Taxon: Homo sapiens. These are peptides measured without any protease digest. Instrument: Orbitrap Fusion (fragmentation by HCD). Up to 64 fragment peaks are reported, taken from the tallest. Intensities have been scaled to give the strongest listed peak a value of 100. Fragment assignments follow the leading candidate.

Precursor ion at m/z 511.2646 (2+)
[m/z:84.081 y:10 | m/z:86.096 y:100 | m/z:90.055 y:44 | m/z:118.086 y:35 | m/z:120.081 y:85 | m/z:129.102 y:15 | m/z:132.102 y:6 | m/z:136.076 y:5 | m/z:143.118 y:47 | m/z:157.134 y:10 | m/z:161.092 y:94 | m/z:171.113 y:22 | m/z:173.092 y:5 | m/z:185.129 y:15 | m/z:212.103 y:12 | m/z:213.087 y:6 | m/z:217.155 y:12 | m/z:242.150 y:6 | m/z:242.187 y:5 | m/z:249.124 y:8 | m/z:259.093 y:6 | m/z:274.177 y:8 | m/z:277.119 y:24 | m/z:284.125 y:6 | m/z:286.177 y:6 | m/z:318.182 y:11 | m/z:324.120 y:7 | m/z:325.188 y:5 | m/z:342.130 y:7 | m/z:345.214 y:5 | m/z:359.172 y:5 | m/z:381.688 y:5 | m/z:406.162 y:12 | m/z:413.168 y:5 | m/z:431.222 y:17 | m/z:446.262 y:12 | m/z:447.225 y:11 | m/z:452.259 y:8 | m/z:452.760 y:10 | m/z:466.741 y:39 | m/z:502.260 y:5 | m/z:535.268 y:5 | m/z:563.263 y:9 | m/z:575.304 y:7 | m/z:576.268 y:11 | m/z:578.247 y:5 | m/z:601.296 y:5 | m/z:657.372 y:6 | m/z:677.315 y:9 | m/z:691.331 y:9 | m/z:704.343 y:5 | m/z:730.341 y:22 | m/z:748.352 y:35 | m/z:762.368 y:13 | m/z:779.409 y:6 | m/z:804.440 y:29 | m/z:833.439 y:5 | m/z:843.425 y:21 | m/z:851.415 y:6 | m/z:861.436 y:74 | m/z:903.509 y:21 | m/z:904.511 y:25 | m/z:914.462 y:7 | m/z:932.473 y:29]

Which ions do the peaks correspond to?
- y1 +A, 90.055
- y2 +A, 161.092
- y3 +L, 274.177
- y4 +A, 345.214
- y5 +T, 446.262
- y6 +E, 575.304
- y7 +E, 704.343
- y8 +F, 851.415
- b2 +GL, 171.113
- b3 +F, 318.182
- b4 +E, 447.225
- b5 +E, 576.268
- b6 +T, 677.315
- b7 +A, 748.352
- b8 +L, 861.436
- b9 +A, 932.473
- b7-H2O, 730.341
- b8-H2O, 843.425
- b9-H2O, 914.462
- a2, 143.118
- a8, 833.439
- prec-H2O 2+, 502.260
- int AL-CO, 157.134
- int TA, 173.092
- int AL, 185.129
- int FE-CO, 249.124
- int EE, 259.093
- int FE, 277.119
- int TAL, 286.177
- int FEE, 406.162
- imm. L/I, 86.096
- imm. F, 120.081

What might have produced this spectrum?
#1 GLFEETALAA, probability 99%

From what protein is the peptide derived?
Sodium/potassium-transporting ATPase subunit alpha-1 (ATP1A1, P05023), residues 957 to 966 (other genes whose proteins hold it: 1).

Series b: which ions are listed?
b2, b3, b4, b5, b6, b7, b8 and b9.

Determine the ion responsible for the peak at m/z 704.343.
The signal at m/z 704.343 is annotated y7: the last 7 residues (EETALAA), charge 1+.

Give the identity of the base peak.
m/z 86.096 corresponds to imm. L/I, i.e. the immonium ion of leucine or isoleucine.